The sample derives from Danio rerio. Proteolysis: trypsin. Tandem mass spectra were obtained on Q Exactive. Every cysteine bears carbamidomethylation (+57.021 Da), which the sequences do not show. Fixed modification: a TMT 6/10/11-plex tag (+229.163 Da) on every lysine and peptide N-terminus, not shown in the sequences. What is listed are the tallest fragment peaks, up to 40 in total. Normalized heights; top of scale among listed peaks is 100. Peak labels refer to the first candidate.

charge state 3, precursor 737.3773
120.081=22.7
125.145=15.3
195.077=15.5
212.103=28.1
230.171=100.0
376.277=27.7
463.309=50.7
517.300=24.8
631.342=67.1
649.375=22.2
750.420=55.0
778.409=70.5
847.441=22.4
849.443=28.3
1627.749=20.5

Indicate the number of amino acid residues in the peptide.
Peptide length = 16 residues.

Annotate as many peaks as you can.
376.277 is y1, 463.309 is y2, 649.375 is y4, 750.420 is y5, 517.300 is b2, 631.342 is b3, 778.409 is b4, 849.443 is b5, 847.441 is y6-NH3, 212.103 is NP internal, 120.081 is immonium F, 230.171 is tag ion

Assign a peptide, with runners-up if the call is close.
#1 WTNFAQTGNPNTGESK	0.99

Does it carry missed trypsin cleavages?
Zero missed sites.

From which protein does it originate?
Carboxylic ester hydrolase (cel.2, A0AB12XWH9), residues 485 to 500.

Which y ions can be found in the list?
y1, y2, y4 and y5.